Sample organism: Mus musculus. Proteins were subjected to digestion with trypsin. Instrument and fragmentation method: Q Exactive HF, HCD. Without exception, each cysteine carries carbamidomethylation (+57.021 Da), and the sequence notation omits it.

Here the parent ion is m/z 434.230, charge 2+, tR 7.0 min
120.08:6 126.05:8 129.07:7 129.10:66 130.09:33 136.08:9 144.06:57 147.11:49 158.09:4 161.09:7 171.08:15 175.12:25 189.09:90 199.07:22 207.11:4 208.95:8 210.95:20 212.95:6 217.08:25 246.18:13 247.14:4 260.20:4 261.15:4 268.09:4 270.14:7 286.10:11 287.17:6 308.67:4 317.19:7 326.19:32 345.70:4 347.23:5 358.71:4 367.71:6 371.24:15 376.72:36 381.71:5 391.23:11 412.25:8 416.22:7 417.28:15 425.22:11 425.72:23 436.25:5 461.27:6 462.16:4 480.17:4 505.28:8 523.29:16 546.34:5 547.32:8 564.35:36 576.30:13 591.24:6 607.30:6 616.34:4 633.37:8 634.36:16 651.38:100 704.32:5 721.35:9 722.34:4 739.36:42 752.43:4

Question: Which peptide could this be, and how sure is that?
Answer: KYDNSLK, 0.99

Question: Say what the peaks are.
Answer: y1-H2O 129.10, y1-NH3 130.09, imm. Y 136.08, y1 147.11, y2 260.20, y3 347.23, precursor-H2O²⁺ 425.22, precursor-NH3²⁺ 425.72, y4 461.27, int(YDNS) 480.17, y5 576.30, b5-NH3 591.24, b6-NH3 704.32, b6 721.35, y6 739.36

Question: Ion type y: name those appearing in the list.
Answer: y1, y2, y3, y4, y5 and y6.

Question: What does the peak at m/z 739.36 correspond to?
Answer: The peak at m/z 739.36 is y6: the last 6 residues (YDNSLK), charge 1+.